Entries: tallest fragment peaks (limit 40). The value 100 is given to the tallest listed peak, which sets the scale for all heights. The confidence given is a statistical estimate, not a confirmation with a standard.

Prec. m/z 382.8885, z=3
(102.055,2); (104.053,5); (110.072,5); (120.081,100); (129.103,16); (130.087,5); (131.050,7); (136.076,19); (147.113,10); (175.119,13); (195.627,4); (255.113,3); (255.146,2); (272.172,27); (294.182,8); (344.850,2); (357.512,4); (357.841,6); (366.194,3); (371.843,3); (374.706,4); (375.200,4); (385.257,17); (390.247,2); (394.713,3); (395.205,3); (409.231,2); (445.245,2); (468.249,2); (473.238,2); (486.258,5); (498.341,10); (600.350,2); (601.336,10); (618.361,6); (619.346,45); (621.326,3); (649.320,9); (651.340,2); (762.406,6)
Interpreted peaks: imm E at 102.06; imm Y at 136.08; y1 at 175.12; y2-NH3 at 255.15; y2 at 272.17; y3 at 385.26; b4-H2O at 468.25; b4 at 486.26; y4 at 498.34; a5 at 621.33; b5 at 649.32; b6 at 762.41
Likeliest peptide: KLDEYLLPR (firm, 99%)
Molecular formula: C53H87N13O15
Calculated monoisotopic mass: 1145.6445 Da
Mass error: -0.7 ppm
Matched intensity: 30%
Backbone bonds with an ion: 5 of 8
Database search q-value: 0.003
Stretches of unproven order: K1-E4

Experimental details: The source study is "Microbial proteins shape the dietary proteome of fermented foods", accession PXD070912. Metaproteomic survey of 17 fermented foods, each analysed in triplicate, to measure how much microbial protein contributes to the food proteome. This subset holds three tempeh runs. Sample details: material: tempeh; extract: SDS lysate, S-Trap tryptic peptides. Digestion was done with trypsin. Recorded with HCD fragmentation (instrument: Orbitrap Exploris 480).